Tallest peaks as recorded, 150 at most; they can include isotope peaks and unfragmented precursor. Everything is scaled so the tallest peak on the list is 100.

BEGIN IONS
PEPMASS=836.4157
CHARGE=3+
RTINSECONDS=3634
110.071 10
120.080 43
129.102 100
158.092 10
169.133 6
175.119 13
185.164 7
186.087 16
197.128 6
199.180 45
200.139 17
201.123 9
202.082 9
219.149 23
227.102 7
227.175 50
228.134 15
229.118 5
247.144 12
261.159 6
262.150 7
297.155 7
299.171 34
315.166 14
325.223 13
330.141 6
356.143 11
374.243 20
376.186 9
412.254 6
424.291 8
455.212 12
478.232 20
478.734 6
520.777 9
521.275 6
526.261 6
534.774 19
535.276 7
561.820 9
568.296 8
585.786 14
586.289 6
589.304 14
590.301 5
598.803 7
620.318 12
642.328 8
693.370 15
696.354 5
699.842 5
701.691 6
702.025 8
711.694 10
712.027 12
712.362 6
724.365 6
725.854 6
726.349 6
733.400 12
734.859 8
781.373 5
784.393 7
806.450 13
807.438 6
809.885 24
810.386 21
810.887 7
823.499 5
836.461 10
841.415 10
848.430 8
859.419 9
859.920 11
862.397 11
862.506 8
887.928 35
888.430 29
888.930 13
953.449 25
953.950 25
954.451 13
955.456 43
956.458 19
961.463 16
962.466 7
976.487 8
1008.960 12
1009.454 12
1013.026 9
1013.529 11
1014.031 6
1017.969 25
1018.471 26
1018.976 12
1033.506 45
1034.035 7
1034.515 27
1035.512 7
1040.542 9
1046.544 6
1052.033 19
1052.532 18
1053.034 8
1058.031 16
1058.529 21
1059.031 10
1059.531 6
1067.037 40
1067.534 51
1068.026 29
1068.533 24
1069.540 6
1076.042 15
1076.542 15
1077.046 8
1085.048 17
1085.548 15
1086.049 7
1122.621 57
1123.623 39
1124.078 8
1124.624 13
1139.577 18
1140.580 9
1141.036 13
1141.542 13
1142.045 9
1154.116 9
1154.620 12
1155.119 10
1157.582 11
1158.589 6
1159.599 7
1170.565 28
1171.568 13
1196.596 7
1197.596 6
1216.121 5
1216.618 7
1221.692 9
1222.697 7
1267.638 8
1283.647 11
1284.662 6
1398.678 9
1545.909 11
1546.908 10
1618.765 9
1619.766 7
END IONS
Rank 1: LLFVEMGVGYDLHGQDITAAAMR
Confidence in the match: confident
Modifications: none
Chemical formula: C111H175N29O33S2
Monoisotopic mass: 2506.2349 Da
Cleavages seen: 17 of 22
Fragment ions:
* 110.071 = imm(H)
* 120.080 = imm(F)
* 158.092 = y1-NH3
* 175.119 = y1
* 199.180 = a2
* 227.175 = b2
* 374.243 = b3
* 376.186 = FVE internal
* 585.786 = y11++
* 586.289 = y11++ 13C
* 620.318 = y6
* 642.328 = y12++
* 699.842 = y13++
* 733.400 = b6
* 781.373 = y14++
* 809.885 = y15++
* 810.386 = y15++ 13C
* 810.887 = y15++ 13C2
* 848.430 = y8
* 859.419 = y16++
* 859.920 = y16++ 13C
* 887.928 = b16++
* 888.430 = b16++ 13C
* 888.930 = b16++ 13C2
* 953.449 = y18++
* 953.950 = y18++ 13C
* 954.451 = y18++ 13C2
* 976.487 = y9
* 1008.960 = y19-H2O++
* 1009.454 = y19-H2O++ 13C
* 1017.969 = y19++
* 1018.471 = y19++ 13C
* 1018.976 = y19++ 13C2
* 1033.506 = y10
* 1034.515 = y10 13C
* 1035.512 = y10 13C2
* 1141.036 = y21++
* 1141.542 = y21++ 13C
* 1142.045 = y21++ 13C2
* 1170.565 = y11
* 1171.568 = y11 13C
* 1283.647 = y12
* 1284.662 = y12 13C
* 1398.678 = y13
* 1618.765 = y15
* 1619.766 = y15 13C
Probably co-isolated: AKDTTMVDVPVKVPYSILMSLAK, 3+, precursor 836.13. Ions: b2 200.139, b3 315.166, b8 862.397, y8 862.506, b9 961.463, y10 1122.621, b11 1157.582, y11 1221.692, y14 1545.909

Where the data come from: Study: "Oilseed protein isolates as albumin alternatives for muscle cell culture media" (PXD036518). Sample details: organism: Glycine max; material: soybean protein isolate; extract: alkaline extraction, acid precipitation, soluble at pH 7.2, ultrafiltration 3 kDa. Protease for the digest: trypsin. Measured on Orbitrap Exploris 480 (HCD).